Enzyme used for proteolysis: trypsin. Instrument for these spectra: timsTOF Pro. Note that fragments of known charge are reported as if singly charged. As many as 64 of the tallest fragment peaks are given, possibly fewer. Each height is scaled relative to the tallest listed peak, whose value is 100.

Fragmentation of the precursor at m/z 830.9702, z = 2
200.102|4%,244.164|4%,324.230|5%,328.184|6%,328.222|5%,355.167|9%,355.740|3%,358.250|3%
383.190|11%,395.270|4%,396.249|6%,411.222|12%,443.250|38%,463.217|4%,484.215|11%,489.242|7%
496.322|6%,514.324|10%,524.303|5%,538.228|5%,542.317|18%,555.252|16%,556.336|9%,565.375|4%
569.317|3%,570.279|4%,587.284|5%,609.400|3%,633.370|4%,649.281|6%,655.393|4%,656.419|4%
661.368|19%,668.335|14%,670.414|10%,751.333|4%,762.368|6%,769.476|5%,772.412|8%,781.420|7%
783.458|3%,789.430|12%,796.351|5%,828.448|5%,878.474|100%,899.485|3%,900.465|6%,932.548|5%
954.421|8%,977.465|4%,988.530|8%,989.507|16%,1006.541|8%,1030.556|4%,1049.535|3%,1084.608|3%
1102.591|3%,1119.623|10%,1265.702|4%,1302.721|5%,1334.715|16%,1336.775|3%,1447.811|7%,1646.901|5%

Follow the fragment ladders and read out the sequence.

The precursor m/z of 830.9702 at charge 2+ translates to a neutral mass of 1659.926 Da.

y fragments, read from the C-terminus, starting with one water and one proton (19.018):
y ion 355.167: +336.149 = unidentified residues
y ion 484.215: +129.048 = E
y ion 555.252: +71.037 = A
y ion 668.335: +113.083 = L/I
y ion 781.420: +113.085 = L/I
y ion 878.474: +97.054 = P
y ion 1006.541: +128.067 = Q
y ion 1119.623: +113.082 = L/I
Gap between the last y ion and the whole peptide (MH+): 541.31 = unidentified residues

Here is the b series, read from the N-terminus and starting from a proton (1.007):
b ion 328.222: +327.215 = unidentified residues
b ion 443.250: +115.028 = D
b ion 542.317: +99.067 = V
b ion 655.393: +113.076 = L/I
b ion 783.458: +128.065 = Q

From these steps alone: <327.215>DVLQPLLAE<336.149>. Each L may be isoleucine.

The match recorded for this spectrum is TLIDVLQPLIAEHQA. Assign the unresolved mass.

TLI weighs 327.216, for the gap of 327.215.
HQA weighs 336.155, for the gap of 336.149.
Its calculated mass is 1659.920 Da, and the precursor gives 1659.926.

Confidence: 0.99
Assignments: 200.102 = y2-H2O | 324.230 = int PLI | 328.184 = int IDV | 328.222 = b3 | 355.167 = y3 | 443.250 = b4 | 484.215 = y4 | 514.324 = a5 | 524.303 = b5-H2O | 538.228 = y5-NH3 | 542.317 = b5 | 555.252 = y5 | 655.393 = b6 | 661.368 = int PLIAEH | 668.335 = y6 | 781.420 = y7 | 783.458 = b7 | 878.474 = y8 | 988.530 = y9-H2O | 989.507 = y9-NH3 | 1006.541 = y9 | 1102.591 = y10-NH3 | 1119.623 = y10